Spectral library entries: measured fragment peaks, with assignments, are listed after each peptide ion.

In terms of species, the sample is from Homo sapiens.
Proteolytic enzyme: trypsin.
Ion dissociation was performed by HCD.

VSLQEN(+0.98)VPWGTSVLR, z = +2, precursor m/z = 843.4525
129.103, 33
136.076, 37
173.129, 28 [int. SL-28]
175.120, 50 [y1]
187.109, 31 [b2]
201.125, 36 [int. SL]
242.152, 75 [int. LQ]
256.132, 33
258.109, 46 [int. QE]
282.183, 59 [b3-18]
288.205, 22 [y2]
317.221, 35
329.183, 41 [int. SLQ]
355.127, 21 [int. QEN(+0.98)-18]
373.140, 53 [int. QEN(+0.98)]
427.184, 26
428.254, 33 [b4]
455.182, 30
472.208, 25 [int. QEN(+0.98)V]
474.305, 30 [y4]
486.222, 29 [int. LQEN(+0.98)]
555.246, 26
557.296, 21 [b5]
573.255, 23
607.987, 33
626.000, 28
632.379, 63 [y6]
654.317, 39 [b6-18]
655.310, 26 [b6-17]
672.323, 74 [b6]
684.854, 28 [y12-18(2+)]
771.395, 25 [b7]
818.463, 43 [y7]
897.494, 25 [y8-18]
915.511, 1000 [y8]
1014.578, 101 [y9]
1129.611, 128 [y10]
1258.657, 134 [y11]
1318.638, 27
1386.717, 52 [y12]
Est. probability: 99%

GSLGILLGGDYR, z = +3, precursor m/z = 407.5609
117.067, 25 [a2]
136.077, 48 [immonium Y]
143.119, 49 [int. LG-28]
145.062, 31 [b2]
158.093, 33 [y1-17]
171.114, 57 [int. LG]
175.120, 97 [y1]
199.182, 48
206.094, 44
211.182, 47
213.124, 24
223.109, 34
239.177, 76
240.136, 64 [b3-18]
284.199, 88 [int. LGI]
297.157, 55 [b4-18]
308.199, 80
315.168, 45 [b4]
321.157, 67 [y2-17]
326.209, 41
338.184, 1000 [y2]
352.262, 25
353.221, 39
365.220, 26
382.247, 69
383.230, 63
393.215, 25
400.258, 53 [a5]
410.242, 100 [b5-18]
428.253, 41 [b5]
449.278, 26
453.212, 53 [y3]
495.332, 37
496.318, 32
510.234, 47 [y4]
513.343, 27
523.327, 73 [b6-18]
567.256, 406 [y5]
680.340, 99 [y6]
793.426, 25 [y7]
Est. probability: 99%

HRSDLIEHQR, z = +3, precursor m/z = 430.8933
102.055, 81 [immonium E]
110.072, 382 [immonium H]
147.113, 47
175.119, 206 [y1]
187.144, 77
199.181, 40
208.953, 68
210.223, 93
210.950, 40
220.622, 251 [y3(2+)]
240.098, 52
248.617, 793 [b4(2+)]
276.138, 121 [y4-18(2+)]
285.143, 74 [y4(2+)]
286.151, 48 [y2-17]
291.161, 46
303.177, 228 [y2]
305.158, 287 [b5(2+)]
341.686, 93 [y5(2+)]
347.703, 288
361.701, 142 [b6(2+)]
398.227, 93 [y6(2+)]
421.249, 73
424.890, 153 [prec-18(3+)]
425.218, 143 [prec-17(3+)]
440.237, 568 [y3]
494.751, 55 [b8(2+)]
496.227, 393 [b4]
551.269, 154 [y4-18]
552.251, 42 [y4-17]
569.280, 1000 [y4]
577.308, 45 [y9(2+)]
592.284, 48 [b5-17]
603.382, 42
609.311, 856 [b5]
682.364, 160 [y5]
694.400, 49 [a6]
722.395, 171 [b6]
795.449, 64 [y6]
851.438, 179 [b7]
Est. probability: 99%